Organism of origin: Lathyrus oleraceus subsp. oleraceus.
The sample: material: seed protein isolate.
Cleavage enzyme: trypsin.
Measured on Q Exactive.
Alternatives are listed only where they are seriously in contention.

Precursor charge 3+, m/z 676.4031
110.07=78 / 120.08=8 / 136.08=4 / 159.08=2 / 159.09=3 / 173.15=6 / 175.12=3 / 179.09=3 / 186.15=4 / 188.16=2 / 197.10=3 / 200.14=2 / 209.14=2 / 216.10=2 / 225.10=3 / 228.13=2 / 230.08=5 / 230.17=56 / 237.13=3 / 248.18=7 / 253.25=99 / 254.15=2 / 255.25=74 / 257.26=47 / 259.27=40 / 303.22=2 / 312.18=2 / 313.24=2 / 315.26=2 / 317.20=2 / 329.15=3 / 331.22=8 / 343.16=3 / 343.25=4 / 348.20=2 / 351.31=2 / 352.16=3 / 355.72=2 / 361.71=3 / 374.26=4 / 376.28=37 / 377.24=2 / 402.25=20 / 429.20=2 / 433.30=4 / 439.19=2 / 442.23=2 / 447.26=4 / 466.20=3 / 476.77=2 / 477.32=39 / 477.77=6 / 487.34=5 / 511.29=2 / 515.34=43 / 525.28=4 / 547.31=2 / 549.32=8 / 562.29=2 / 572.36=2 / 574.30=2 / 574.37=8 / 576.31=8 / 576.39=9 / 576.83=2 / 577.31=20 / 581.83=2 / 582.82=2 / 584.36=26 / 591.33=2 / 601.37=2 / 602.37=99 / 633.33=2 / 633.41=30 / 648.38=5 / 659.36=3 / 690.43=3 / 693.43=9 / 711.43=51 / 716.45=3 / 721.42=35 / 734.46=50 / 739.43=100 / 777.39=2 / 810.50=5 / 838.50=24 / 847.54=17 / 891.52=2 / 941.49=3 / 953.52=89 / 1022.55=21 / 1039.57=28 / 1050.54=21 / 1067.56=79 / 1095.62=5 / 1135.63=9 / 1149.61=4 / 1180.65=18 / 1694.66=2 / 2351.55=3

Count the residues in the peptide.
15 residues in total.

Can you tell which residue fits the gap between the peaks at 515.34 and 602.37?
The separation is 87.03, consistent with serine (S) at residue mass 87.03.

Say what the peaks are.
110.07 (imm H), 159.08 (int TG), 197.10 (int SH-CO), 200.14 (int NL-CO), 209.14 (int HV-CO), 225.10 (int SH), 228.13 (int NL), 230.08 (int DN), 230.17 (cleaved tag), 237.13 (int HV), 303.22 (a1), 329.15 (int VDN), 331.22 (b1), 343.16 (int DNL), 352.16 (int HVD), 374.26 (a2), 376.28 (y1), 402.25 (b2), 439.19 (int SHVD), 442.23 (int VDNL), 466.20 (int HVDN), 477.32 (y2), 487.34 (a3), 515.34 (b3), 525.28 (b8-H2O++), 574.37 (a4), 576.39 (y3), 581.83 (b9-H2O++), 584.36 (b4-H2O), 602.37 (b4), 633.41 (y4), 711.43 (a5), 716.45 (y5-H2O), 721.42 (b5-H2O), 734.46 (y5), 739.43 (b5), 810.50 (a6), 838.50 (b6), 847.54 (y6), 953.52 (b7), 1039.57 (a8), 1050.54 (b8-NH3), 1067.56 (b8), 1180.65 (b9)

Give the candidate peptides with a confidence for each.
1. (tmt)-TALSHVDNLITGVTK(tmt): 0.99

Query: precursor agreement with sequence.
The deviation from the calculated m/z of 676.4016 is +2.3 ppm.

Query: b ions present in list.
b1, b2, b3, b4, b5, b6, b7, b8 and b9.